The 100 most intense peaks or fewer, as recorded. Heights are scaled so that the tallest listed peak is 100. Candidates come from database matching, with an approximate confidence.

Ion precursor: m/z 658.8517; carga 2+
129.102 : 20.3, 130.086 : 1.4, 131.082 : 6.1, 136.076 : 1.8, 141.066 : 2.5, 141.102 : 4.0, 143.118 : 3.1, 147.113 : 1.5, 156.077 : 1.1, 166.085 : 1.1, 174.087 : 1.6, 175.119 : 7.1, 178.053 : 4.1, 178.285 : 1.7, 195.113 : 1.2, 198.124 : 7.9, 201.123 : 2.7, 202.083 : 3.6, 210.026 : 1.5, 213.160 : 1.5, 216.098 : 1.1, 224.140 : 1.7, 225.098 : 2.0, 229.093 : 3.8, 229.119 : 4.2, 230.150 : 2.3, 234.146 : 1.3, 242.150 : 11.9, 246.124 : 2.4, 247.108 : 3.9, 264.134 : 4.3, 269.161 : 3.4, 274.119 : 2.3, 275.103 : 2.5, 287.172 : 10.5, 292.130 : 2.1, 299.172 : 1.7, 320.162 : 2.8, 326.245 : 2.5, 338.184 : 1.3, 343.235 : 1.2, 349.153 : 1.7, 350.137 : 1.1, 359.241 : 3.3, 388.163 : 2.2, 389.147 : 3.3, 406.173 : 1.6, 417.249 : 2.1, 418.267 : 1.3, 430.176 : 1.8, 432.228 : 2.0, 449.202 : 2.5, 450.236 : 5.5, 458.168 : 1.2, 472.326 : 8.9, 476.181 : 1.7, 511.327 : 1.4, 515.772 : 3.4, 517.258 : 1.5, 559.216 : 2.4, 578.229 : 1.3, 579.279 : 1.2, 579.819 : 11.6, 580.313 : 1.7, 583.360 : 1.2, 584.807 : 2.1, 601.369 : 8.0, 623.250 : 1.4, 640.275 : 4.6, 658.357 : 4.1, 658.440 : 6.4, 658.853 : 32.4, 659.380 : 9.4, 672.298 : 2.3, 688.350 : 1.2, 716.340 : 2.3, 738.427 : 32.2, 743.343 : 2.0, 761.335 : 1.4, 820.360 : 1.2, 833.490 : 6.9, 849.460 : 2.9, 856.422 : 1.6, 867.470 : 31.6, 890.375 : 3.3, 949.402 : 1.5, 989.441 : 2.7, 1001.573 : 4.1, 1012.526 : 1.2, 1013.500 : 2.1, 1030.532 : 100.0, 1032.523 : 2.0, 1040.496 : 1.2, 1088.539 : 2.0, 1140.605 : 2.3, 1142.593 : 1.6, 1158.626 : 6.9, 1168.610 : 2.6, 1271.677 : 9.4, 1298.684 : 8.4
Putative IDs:
- [Carbamidomethyl]-TKYEHELALR | 0.80
- none of these | 0.20
Fragment ions: a1 131.082 | imm. Y 136.076 | y1 175.119 | b2-H2O 269.161 | b2 287.172 | y3 359.241 | internal-YEH 430.176 | b3-H2O 432.228 | b3 450.236 | y4 472.326 | y8^2+ 515.772 | internal-YEHE 559.216 | b4 579.279 | y9^2+ 579.819 | y5-H2O 583.360 | y5 601.369 | parent^2+ 658.853 | b5 716.340 | y6 738.427 | y7-H2O 849.460 | y7 867.470 | y8-H2O 1012.526 | y8-NH3 1013.500 | y8 1030.532 | b9 1142.593 | y9 1158.626

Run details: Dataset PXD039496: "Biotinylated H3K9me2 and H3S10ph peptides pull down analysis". Organism(s): Mus musculus. The sample: strain: EGFP-SSC cell line; material: spermatogonial stem cell lysate; time: 48 h differentiation co-culture; extract: biotin-streptavidin peptide pull-down, on-bead digest. Proteins were subjected to digestion with trypsin. The experiment used Orbitrap Fusion Lumos as its mass spectrometer. Peaks come from MaxQuant's processed lists, in which most multiply charged fragments are given as 1+.